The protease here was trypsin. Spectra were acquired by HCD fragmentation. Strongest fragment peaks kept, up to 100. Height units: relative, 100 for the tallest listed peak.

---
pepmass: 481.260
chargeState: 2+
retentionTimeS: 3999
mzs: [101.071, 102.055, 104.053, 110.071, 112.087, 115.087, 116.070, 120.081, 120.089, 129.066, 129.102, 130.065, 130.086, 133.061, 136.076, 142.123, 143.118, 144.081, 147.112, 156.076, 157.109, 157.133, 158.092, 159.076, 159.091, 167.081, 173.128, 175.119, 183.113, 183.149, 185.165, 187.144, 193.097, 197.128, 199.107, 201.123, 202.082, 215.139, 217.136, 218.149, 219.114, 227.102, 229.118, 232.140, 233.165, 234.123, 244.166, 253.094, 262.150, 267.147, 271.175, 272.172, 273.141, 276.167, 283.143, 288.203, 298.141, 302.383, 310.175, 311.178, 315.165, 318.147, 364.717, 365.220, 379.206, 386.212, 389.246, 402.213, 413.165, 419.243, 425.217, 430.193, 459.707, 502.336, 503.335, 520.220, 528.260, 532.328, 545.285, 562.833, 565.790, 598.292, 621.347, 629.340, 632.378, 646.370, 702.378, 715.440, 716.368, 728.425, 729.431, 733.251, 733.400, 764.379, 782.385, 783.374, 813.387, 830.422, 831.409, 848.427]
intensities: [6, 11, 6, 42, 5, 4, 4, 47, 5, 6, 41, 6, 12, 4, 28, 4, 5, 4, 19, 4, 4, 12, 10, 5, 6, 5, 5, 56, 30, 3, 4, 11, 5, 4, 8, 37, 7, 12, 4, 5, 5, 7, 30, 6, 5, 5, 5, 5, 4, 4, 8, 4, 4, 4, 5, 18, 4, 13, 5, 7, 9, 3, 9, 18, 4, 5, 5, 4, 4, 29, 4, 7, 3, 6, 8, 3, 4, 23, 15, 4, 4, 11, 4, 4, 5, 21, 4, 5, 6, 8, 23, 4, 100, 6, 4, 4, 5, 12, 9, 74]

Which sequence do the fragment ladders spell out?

For precursor m/z 481.260 and charge 2+: neutral mass 960.505 Da.

y series, reading in from the C-terminus, initial value water plus a proton (19.018):
y1 175.119: +156.101 = R
y2 288.203: +113.084 = L/I
y3 419.243: +131.040 = M
y4 532.328: +113.085 = L/I
y5 646.370: +114.042 = N
y6 733.400: +87.030 = S
y7 848.427: +115.027 = D
From the last y ion to the intact peptide (MH+): 113.09 = L/I

b series, read from the N-terminus, beginning at a proton (1.007):
b2 229.118: +228.111 = possibly D + L/I, or E + V, or M + P (order not shown)
b4 430.193: +201.075 = possibly N + S (order not shown)

The peptide in the match is LDSNLMIR, at 960.506 Da by calculation. Telling L from I takes more than these masses.

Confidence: 0.99
Peak labels: immonium M = 104.053, immonium R-NH3 = 112.087, y(1)-H2O = 157.109, y(1)-NH3 = 158.092, y(1) = 175.119, a(2) = 201.123, internal SN = 202.082, b(2) = 229.118, y(2)-NH3 = 271.175, y(2) = 288.203, b(3)-H2O = 298.141, internal SNL = 315.165, y(3)-NH3 = 402.213, b(4)-NH3 = 413.165, y(3) = 419.243, b(4) = 430.193, y(4) = 532.328, y(5)-NH3 = 629.340, y(5) = 646.370, y(6)-NH3 = 716.368, y(6) = 733.400, y(7)-H2O = 830.422, y(7)-NH3 = 831.409, y(7) = 848.427